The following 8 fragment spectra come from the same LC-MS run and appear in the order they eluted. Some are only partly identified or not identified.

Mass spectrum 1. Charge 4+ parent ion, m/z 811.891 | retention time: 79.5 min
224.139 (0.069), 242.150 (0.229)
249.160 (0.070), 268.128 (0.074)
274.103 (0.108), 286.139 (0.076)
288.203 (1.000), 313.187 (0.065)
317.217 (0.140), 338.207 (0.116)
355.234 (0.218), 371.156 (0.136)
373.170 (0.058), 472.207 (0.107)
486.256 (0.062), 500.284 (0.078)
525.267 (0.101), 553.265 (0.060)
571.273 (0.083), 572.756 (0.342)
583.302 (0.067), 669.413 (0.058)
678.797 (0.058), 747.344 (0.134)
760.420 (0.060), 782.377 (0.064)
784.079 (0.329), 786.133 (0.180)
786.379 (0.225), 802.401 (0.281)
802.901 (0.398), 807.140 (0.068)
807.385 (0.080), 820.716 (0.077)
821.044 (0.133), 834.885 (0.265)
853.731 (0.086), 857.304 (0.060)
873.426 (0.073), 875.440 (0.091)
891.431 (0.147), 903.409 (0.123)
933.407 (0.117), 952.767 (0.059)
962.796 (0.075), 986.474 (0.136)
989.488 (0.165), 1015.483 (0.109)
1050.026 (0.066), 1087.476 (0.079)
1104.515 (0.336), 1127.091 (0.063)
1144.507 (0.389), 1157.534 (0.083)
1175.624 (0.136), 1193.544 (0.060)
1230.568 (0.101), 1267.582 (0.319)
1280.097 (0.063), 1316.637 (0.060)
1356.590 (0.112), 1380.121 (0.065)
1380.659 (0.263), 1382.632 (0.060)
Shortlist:
  TPSADVLVFDYTKHPSKPDPNGEC[Carbamidomethyl]SPDLR as its M+2 isotope [secure]
Assignments:
* 268.13 = b3-H2O
* 274.10 = SAD internal
* 286.14 = b3
* 288.20 = y2
* 313.19 = PSK internal
* 371.16 = PSAD internal
* 373.17 = SADV internal
* 472.21 = b5
* 500.28 = y4
* 525.27 = PSKPD internal
* 553.27 = b6-H2O
* 571.27 = b6
* 572.76 = y10^2+
* 678.80 = y12^2+
* 747.34 = y6
* 786.13 = y28^4+
* 786.38 = y28^4+ isotope
* 807.14 = precursor-NH3^4+
* 807.39 = precursor-NH3^4+ isotope
* 820.72 = y21^3+
* 821.04 = y21^3+ isotope
* 834.89 = y15^2+
* 853.73 = y22^3+
* 891.43 = y23^3+
* 903.41 = y16^2+
* 933.41 = y8
* 962.80 = y25^3+
* 986.47 = y26^3+
* 1015.48 = y27^3+
* 1050.03 = b19^2+
* 1144.51 = y10
* 1230.57 = y21^2+
* 1280.10 = y22^2+
* 1356.59 = y12

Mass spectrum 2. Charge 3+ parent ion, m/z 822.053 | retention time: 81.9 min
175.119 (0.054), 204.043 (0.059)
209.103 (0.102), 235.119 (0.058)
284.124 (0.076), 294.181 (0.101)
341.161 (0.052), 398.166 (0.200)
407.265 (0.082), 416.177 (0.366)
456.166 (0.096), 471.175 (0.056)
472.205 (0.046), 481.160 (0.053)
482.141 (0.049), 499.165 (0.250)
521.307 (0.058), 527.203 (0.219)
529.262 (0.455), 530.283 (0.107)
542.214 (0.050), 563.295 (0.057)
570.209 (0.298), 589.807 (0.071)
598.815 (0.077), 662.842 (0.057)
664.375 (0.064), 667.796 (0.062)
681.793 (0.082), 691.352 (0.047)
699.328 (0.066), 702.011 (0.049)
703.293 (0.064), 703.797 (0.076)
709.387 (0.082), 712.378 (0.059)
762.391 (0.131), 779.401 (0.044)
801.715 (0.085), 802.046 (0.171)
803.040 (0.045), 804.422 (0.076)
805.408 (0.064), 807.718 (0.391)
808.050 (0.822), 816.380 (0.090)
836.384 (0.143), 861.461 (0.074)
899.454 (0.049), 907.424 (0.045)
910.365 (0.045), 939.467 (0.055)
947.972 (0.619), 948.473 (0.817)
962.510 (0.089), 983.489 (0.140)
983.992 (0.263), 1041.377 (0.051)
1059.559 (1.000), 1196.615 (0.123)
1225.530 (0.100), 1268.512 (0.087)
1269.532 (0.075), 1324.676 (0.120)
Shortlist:
  [Carbamyl]-C[Carbamidomethyl]GTHAPGWMVGAHPTVAQGMVTR [probable]
Assignments:
* 175.12 = y1
* 204.04 = b1
* 209.10 = HA internal
* 235.12 = HP internal
* 341.16 = PGW internal
* 471.18 = a4
* 481.16 = b4-H2O
* 499.17 = b4
* 530.28 = y10^2+
* 542.21 = a5
* 563.30 = y5
* 570.21 = b5
* 589.81 = y11-H2O^2+
* 598.82 = y11^2+
* 662.84 = y13^2+
* 691.35 = y6
* 703.29 = b13^2+
* 703.80 = b13^2+ isotope
* 712.38 = y14^2+
* 762.39 = y7
* 816.38 = precursor-NH3^3+
* 861.46 = y8
* 899.45 = y17^2+
* 910.37 = b8
* 939.47 = y18-NH3^2+
* 947.97 = y18^2+
* 948.47 = y18^2+ isotope
* 962.51 = y9
* 983.49 = y19^2+
* 983.99 = y19^2+ isotope
* 1059.56 = y10
* 1196.62 = y11
* 1268.51 = b12
* 1324.68 = y13

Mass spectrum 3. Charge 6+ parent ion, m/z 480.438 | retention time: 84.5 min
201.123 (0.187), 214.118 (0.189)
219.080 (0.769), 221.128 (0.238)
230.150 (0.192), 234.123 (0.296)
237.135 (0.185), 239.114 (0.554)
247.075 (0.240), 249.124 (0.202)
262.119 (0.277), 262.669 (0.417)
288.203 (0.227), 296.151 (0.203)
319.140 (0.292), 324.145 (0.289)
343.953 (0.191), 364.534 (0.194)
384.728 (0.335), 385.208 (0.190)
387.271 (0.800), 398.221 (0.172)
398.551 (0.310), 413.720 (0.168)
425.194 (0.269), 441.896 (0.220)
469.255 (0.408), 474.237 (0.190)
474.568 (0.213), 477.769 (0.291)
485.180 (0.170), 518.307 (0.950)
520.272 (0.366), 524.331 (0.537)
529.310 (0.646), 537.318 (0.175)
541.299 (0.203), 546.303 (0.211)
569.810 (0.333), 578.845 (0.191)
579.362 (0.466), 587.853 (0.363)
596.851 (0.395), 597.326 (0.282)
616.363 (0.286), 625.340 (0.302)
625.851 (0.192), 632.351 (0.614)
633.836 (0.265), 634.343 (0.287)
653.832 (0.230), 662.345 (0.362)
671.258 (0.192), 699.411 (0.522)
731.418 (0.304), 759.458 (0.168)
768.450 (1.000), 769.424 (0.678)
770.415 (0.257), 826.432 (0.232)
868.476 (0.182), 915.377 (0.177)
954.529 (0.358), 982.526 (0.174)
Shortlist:
  TKLHVK[Carboxymethyl]PSISTFTLGQVNVHNPFVR [outside chance]
Assignments:
* 230.15 = b2
* 385.21 = y6^2+
* 518.31 = y4
* 541.30 = y9^2+
* 579.36 = b5
* 625.85 = b11^2+
* 632.35 = y5
* 633.84 = y11^2+
* 634.34 = y11^2+ isotope
* 868.48 = y7
* 982.53 = y8

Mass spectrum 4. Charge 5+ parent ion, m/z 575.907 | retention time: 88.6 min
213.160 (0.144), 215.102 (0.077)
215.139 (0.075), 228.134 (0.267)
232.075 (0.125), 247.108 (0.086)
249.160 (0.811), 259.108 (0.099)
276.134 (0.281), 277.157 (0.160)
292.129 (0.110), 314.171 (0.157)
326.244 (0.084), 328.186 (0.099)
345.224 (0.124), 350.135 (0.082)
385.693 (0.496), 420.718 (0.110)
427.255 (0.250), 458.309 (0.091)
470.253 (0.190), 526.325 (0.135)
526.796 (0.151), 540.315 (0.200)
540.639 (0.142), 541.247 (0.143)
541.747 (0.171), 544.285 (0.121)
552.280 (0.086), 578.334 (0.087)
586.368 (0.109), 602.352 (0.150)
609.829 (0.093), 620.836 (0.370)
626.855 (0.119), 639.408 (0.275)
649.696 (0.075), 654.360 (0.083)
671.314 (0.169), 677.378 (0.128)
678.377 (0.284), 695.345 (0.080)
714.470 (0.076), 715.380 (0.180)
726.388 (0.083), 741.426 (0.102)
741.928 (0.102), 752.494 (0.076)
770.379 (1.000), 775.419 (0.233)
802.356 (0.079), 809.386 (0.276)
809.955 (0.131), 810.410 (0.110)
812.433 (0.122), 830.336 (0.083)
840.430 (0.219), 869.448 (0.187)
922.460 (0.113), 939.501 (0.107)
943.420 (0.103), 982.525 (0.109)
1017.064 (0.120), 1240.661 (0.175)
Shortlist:
  YIFQYQSDVIHKIPNEAN[Deamidated]KQIGLR [uncertain]
  YIFQYQSDVIHKIPN[Deamidated]EANKQIGLR [uncertain]
Same sequence; the site is what is uncertain.
Assignments under the best match:
* 249.16 = a2
* 277.16 = b2
* 328.19 = DVI internal
* 345.22 = y3
* 458.31 = y4
* 552.28 = b4
* 586.37 = y5
* 620.84 = y11^2+
* 677.38 = y12^2+
* 678.38 = y18^3+
* 714.47 = y6
* 741.43 = y13^2+
* 741.93 = y13^2+ isotope
* 775.42 = y20^3+
* 809.96 = y14^2+
* 1017.06 = y18^2+
* 1240.66 = y11

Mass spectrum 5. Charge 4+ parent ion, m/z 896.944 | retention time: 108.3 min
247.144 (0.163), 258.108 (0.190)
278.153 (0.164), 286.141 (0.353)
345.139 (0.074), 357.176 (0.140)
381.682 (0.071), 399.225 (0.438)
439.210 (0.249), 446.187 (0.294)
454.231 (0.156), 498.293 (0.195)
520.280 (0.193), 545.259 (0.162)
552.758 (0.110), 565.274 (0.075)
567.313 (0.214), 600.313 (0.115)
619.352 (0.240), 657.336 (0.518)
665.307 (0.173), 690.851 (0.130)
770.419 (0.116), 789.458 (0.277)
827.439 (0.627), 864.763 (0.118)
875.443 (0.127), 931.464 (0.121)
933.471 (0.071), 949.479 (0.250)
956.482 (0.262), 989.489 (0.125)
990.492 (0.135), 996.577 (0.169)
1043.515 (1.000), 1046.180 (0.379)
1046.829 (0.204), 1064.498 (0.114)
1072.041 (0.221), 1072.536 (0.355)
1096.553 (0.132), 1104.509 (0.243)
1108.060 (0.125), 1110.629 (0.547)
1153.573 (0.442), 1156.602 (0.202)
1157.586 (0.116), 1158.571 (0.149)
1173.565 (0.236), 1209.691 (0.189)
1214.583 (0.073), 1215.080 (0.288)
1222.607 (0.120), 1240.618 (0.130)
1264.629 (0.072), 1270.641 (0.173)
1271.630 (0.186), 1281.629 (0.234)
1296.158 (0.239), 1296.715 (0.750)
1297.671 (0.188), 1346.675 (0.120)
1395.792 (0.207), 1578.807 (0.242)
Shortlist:
  GPHFPEPLNDPSDIEKLNQNANISEGLGYVYR as its M+1 isotope [probable]
Assignments:
* 357.18 = EGLG internal
* 381.68 = b7^2+
* 439.21 = b4
* 454.23 = EPLN internal
* 552.76 = b10^2+
* 600.31 = y4
* 657.34 = y5
* 665.31 = b6
* 770.42 = y6
* 827.44 = y7
* 875.44 = b8
* 956.48 = y8
* 989.49 = b9
* 990.49 = b9 isotope
* 1043.52 = y9
* 1104.51 = b10
* 1156.60 = y10
* 1214.58 = b22^2+
* 1215.08 = b22^2+ isotope
* 1240.62 = y22^2+
* 1270.64 = y11

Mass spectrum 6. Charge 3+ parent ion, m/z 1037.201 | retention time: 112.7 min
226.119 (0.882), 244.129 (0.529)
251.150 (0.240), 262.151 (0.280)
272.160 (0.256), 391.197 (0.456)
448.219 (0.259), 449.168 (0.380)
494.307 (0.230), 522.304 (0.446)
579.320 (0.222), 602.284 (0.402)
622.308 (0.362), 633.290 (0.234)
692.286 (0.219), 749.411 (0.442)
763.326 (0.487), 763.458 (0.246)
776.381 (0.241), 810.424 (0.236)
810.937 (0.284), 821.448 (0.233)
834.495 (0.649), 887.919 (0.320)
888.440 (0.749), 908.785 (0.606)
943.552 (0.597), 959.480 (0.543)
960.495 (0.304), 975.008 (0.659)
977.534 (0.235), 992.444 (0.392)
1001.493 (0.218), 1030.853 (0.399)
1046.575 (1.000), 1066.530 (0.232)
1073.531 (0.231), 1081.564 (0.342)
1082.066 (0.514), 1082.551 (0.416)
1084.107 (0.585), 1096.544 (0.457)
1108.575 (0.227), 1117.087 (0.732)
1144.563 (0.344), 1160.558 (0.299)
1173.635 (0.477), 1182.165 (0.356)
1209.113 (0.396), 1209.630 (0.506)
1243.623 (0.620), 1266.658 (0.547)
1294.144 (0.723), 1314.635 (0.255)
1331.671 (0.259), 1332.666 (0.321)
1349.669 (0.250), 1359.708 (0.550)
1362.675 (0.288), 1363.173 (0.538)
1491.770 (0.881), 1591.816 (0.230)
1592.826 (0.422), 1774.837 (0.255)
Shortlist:
  GLTIHGLEGVMSLEDTLVFHAGTKPNESR as its M+1 isotope [secure]
Assignments:
* 262.15 = y2
* 272.16 = b3
* 391.20 = y3
* 494.31 = a5
* 522.30 = b5
* 579.32 = b6
* 602.28 = y5
* 622.31 = y11^2+
* 821.45 = b8
* 888.44 = y8
* 959.48 = y9
* 977.53 = b10
* 1030.85 = precursor-H2O^3+
* 1066.53 = y19^2+
* 1096.54 = y10
* 1108.58 = b11
* 1144.56 = y21^2+
* 1209.11 = y22^2+
* 1243.62 = y11
* 1294.14 = y24^2+
* 1359.71 = b26^2+
* 1362.68 = y25^2+
* 1363.17 = y25^2+ isotope

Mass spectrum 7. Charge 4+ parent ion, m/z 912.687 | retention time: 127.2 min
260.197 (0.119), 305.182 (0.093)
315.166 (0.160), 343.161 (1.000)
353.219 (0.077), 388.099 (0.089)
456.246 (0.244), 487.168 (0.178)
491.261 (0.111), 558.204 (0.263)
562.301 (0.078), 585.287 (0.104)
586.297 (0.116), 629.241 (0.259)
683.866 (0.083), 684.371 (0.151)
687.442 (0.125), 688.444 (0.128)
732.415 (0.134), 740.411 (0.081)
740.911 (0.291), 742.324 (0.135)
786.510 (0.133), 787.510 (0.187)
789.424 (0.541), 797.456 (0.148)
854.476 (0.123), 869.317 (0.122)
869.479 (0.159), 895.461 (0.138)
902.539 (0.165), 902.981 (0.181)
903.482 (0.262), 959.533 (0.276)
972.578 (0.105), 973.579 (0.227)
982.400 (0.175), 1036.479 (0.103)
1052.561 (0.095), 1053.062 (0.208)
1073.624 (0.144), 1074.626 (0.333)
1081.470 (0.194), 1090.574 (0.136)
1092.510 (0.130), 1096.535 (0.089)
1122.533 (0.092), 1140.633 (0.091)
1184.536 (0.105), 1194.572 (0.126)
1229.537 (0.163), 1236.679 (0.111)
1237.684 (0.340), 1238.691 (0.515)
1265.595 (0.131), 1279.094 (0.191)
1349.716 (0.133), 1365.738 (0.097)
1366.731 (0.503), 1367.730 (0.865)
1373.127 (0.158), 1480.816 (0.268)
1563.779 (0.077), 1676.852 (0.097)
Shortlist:
  AIVSVYSSDDRYADDIHYIGGC[Carbamidomethyl]VMGIGGLAWASK as its M+1 isotope [probable]
Assignments:
* 305.18 = y3
* 353.22 = b4-H2O
* 491.26 = y4
* 562.30 = y5
* 732.42 = y7
* 789.42 = y8
* 959.53 = y10
* 1090.57 = y11
* 1092.51 = b19^2+
* 1229.54 = b22^2+
* 1279.09 = b23^2+
* 1373.13 = b25^2+

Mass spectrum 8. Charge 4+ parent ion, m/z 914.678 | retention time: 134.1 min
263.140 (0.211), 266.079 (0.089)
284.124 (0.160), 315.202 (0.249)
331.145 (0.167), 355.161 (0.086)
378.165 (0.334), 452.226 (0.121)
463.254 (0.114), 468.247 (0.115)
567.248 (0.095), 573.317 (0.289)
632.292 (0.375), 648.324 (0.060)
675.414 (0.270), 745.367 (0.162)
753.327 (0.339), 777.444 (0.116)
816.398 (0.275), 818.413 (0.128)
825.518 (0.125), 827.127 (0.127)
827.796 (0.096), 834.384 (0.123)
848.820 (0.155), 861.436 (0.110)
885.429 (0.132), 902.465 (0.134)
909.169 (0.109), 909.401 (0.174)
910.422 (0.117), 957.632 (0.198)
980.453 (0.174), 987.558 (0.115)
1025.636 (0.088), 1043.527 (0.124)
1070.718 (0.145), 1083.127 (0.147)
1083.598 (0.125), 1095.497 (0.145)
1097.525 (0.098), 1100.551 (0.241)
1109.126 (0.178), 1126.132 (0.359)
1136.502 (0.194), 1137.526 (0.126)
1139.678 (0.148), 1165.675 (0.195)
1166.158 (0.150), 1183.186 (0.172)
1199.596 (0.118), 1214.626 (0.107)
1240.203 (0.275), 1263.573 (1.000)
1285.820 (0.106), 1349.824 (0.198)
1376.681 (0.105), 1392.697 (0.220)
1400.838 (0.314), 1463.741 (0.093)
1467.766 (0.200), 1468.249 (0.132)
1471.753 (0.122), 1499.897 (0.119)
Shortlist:
  LLEEYADSNTPVGVDLSSGEAMIPADAGVWDNYR as its M+1 isotope [probable]
Assignments:
* 284.12 = PAD internal
* 355.16 = PADA internal
* 452.23 = y3
* 468.25 = PVGVD internal
* 567.25 = y4
* 632.29 = y11^2+
* 648.32 = b5
* 753.33 = y5
* 834.38 = b7
* 980.45 = y8
* 1095.50 = y9
* 1136.50 = b10
* 1263.57 = y11
* 1376.68 = y12

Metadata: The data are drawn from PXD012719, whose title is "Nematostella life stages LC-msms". Organism(s): Nematostella vectensis. The proteins had been digested by trypsin. The fragmentation method was HCD, and the measurements were made on Q Exactive.